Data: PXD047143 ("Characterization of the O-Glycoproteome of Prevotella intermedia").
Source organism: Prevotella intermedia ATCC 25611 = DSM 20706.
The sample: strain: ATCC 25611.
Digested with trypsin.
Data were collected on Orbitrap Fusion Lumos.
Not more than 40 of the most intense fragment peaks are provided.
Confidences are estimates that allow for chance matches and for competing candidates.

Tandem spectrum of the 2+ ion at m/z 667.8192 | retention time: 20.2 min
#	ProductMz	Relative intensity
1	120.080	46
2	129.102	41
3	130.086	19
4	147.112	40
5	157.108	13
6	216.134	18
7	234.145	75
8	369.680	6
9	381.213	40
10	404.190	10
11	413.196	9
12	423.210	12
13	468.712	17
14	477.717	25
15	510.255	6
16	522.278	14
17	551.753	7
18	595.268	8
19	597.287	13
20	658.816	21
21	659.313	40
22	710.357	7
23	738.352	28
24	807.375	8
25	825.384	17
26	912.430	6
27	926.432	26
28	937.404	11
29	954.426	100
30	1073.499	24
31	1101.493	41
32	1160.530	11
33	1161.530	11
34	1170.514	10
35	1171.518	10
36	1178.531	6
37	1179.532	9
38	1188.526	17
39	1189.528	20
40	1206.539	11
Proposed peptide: RHEVSESEFSK (almost certain)
Matched intensity: 95% | Observed mass: 1333.624 Da | Residues whose order the peaks leave open: H2-E3, S5-E6
Fragment annotation: 120.080 [Imm-F]; 129.102 [y1-H2O+]; 130.086 [y1-NH3+]; 147.112 [y1+]; 216.134 [y2-H2O+]; 234.145 [y2+]; 369.680 [b6++]; 381.213 [y3+]; 404.190 [b7-H2O++]; 413.196 [b7++]; 423.210 [b3+]; 468.712 [b8-H2O++]; 477.717 [b8++]; 510.255 [y4+]; 522.278 [b4+]; 597.287 [y5+]; 658.816 [prec-H2O++]; 659.313 [prec-NH3++]; 710.357 [a6+]; 738.352 [b6+]; 807.375 [b7-H2O+]; 825.384 [b7+]; 912.430 [y8+]; 926.432 [a8+]; 937.404 [b8-NH3+]; 954.426 [b8+]; 1073.499 [a9+]; 1101.493 [b9+]; 1160.530 [y10-H2O+]; 1161.530 [y10-H2O+ M+1]; 1170.514 [b10-H2O+]; 1171.518 [b10-H2O+ M+1]; 1178.531 [y10+]; 1179.532 [y10+ M+1]; 1188.526 [b10+]; 1189.528 [b10+ M+1]